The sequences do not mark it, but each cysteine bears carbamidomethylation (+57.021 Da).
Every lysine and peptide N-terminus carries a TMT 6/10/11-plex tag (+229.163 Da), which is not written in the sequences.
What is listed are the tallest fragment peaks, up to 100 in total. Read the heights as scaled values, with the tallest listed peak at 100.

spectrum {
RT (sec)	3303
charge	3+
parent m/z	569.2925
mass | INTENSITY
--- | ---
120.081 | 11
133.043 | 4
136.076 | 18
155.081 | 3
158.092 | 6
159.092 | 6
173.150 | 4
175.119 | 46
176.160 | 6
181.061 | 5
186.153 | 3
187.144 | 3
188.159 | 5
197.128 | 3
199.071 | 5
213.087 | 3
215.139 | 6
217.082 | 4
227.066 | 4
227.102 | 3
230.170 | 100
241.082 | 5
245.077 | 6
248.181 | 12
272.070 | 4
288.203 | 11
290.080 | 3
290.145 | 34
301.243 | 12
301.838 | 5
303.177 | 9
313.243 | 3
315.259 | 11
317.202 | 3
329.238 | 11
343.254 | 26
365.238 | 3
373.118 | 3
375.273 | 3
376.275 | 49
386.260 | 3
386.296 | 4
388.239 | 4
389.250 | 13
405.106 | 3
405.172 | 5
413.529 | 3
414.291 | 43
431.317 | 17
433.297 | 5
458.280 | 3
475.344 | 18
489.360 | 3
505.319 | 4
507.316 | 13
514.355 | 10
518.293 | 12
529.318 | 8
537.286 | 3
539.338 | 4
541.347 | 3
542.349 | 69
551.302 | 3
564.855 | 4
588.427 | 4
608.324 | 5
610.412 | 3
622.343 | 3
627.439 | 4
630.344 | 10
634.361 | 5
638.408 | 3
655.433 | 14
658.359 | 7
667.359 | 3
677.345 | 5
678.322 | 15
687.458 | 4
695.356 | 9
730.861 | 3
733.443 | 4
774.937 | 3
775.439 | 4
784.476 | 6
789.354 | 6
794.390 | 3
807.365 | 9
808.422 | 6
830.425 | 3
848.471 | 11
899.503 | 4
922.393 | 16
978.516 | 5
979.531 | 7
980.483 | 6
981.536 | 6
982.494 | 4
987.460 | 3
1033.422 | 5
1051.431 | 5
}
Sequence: IAQLEDECETLR 99%
Mods: only the fixed ones; Error: +0.1 ppm; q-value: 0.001; Source protein: Paramyosin (A0A286QYA2); Residues: 319-330; Neutral mass: 1704.856 Da; Order not shown by the fragments: none
Fragment annotation: 175.119 is y(1), 288.203 is y(2), 389.250 is y(3), 518.293 is y(4), 678.322 is y(5), 807.365 is y(6), 922.393 is y(7), 1051.431 is y(8), 343.254 is b(1), 414.291 is b(2), 542.349 is b(3), 655.433 is b(4), 784.476 is b(5), 899.503 is b(6), 158.092 is y(1)-NH3, 789.354 is y(6)-H2O, 1033.422 is y(8)-H2O, 638.408 is b(4)-NH3, 315.259 is a(1), 386.296 is a(2), 514.355 is a(3), 627.439 is a(4), 405.106 is internal DEC, 133.043 is Imm-C(cam), 230.170 is whole tag

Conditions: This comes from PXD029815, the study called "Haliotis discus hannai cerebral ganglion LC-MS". Taxonomy: Haliotis discus hannai. Conditions of this sample: run type: fraction series; material: cerebral ganglion; time of day: 00:00 (group D) and 12:00 (group L) mixed in TMT set. The proteins were cleaved with trypsin. The instrument was LTQ FT, and the fragmentation method was HCD.